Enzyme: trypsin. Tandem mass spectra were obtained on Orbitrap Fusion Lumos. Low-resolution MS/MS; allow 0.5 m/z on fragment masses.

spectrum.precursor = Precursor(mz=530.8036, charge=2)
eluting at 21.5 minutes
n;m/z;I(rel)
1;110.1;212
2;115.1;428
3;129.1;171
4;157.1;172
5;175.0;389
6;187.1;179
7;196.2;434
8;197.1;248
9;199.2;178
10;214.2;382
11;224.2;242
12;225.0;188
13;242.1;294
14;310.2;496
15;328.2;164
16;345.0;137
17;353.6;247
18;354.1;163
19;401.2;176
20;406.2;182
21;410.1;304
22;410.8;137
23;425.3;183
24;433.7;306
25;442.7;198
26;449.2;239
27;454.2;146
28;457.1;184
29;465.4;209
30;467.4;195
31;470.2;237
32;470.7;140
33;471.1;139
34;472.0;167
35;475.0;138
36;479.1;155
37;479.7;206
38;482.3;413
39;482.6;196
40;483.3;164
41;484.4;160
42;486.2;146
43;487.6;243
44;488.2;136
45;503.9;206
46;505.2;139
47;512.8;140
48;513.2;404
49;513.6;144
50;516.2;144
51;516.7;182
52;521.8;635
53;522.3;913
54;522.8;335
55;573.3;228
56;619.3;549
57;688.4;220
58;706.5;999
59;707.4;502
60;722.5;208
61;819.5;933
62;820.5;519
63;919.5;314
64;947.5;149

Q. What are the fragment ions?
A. imm. H (110.1), y1-H2O (157.1), y1 (175.0), a2 (214.2), b2-H2O (224.2), b2 (242.1), y5++ (310.2), y7++ (410.1), y3 (425.3), y4 (482.3), p-H2O++ (521.8), y5 (619.3), y6 (706.5), y6 iso1 (707.4), y7 (819.5), y7 iso1 (820.5)

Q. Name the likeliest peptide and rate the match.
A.
- QLISHGHIR 0.99

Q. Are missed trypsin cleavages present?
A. Count: 0.

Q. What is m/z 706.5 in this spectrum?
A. m/z 706.5 is due to y6, that is, the last 6 residues (SHGHIR), charge 1+.

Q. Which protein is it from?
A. Small ribosomal subunit protein uS4c (rps4, P48270), residues 130 to 138.